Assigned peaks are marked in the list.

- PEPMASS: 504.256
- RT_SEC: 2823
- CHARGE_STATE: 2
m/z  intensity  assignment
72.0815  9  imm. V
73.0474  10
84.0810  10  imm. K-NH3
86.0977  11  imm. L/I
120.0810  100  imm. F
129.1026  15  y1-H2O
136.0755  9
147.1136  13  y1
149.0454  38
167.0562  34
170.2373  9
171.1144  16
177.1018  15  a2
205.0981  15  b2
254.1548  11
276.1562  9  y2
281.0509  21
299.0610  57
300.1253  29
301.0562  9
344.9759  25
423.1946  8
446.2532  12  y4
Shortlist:
1. FGEEVGLEK | 0.98
Intensity explained: 43% | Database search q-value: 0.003 | Organism: Streptococcus pneumoniae | Measured neutral mass: 1006.497 Da

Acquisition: Biological source: Streptococcus pneumoniae TIGR4. The sample: strain: TIGR4; material: purified 70S ribosome; extract: in-gel trypsin digest, three gel slices. Enzymatic digestion was performed using trypsin. The mass spectrometer used for acquisition was Q Exactive HF.